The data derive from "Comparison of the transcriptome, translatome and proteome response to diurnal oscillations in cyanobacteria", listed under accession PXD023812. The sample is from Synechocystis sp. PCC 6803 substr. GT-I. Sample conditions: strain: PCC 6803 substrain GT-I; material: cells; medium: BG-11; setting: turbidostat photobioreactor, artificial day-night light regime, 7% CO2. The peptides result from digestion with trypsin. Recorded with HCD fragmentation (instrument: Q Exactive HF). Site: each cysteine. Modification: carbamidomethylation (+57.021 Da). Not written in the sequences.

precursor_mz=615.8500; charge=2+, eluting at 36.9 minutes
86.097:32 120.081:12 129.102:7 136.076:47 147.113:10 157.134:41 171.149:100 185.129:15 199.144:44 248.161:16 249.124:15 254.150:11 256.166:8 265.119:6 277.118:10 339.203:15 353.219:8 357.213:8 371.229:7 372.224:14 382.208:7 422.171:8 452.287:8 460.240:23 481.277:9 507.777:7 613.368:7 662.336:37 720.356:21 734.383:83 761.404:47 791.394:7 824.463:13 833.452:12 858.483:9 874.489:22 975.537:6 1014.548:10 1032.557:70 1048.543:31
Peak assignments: imm(L/I) at 86.097, y1-H2O at 129.102, y1 at 147.113, a2 at 171.149, b2 at 199.144, y2 at 248.161, b3 at 256.166, b4-H2O at 339.203, b4 at 357.213, internal VGTI at 371.229, b5-H2O at 452.287, y10-H2O^2+ at 507.777, y6 at 662.336, y7 at 761.404, y8 at 874.489, y9 at 975.537, y10-H2O at 1014.548, y10 at 1032.557
Best hit: VVGTIVGN(deam)EITK
Reliability: probable
Competing matches: nothing close
Chemical formula: C54H95N13O19
Precursor error: -1.0 ppm
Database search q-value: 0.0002
From protein: Ferredoxin-dependent glutamate synthase 1 (gltB, P55037)